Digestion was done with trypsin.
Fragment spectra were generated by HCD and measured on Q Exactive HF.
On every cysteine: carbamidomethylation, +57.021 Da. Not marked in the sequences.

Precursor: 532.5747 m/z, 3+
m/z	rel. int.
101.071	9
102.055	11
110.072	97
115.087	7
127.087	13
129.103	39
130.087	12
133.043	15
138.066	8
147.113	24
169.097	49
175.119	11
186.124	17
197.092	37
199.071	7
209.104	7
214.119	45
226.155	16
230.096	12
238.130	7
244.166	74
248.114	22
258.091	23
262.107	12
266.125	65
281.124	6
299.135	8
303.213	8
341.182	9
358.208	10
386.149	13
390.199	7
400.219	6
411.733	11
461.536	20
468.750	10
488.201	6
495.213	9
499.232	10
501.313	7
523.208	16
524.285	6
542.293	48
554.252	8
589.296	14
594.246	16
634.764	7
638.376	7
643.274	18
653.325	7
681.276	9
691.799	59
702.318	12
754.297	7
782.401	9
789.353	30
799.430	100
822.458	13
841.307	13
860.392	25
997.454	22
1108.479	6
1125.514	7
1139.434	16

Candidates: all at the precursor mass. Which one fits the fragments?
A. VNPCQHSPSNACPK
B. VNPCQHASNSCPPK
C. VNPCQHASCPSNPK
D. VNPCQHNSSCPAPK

Answer: C

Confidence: 0.99
Annotated peaks:
147.113: y_1
244.166: y_2
358.208: y_3
542.293: y_5
702.318: y_6
789.353: y_7
860.392: y_8
997.454: y_9
499.232: y_9(2+)
1125.514: y_10
643.274: y_11(2+)
691.799: y_12(2+)
461.536: y_12(3+)
214.119: b_2
129.103: y_1-18
130.087: y_1-17
226.155: y_2-18
341.182: y_3-17
524.285: y_5-18
1108.479: y_10-17
554.252: y_10-18(2+)
634.764: y_11-17(2+)
197.092: b_2-17
186.124: a_2
209.104: internal-HA
230.096: internal-PC-28
238.130: internal-QH-28
258.091: internal-PC
266.125: internal-QH
281.124: internal-PSN-18
299.135: internal-PSN
386.149: internal-PCQ
523.208: internal-PCQH
594.246: internal-PCQHA
681.276: internal-PCQHAS
101.071: immonium Q
110.072: immonium H
133.043: immonium C(cam)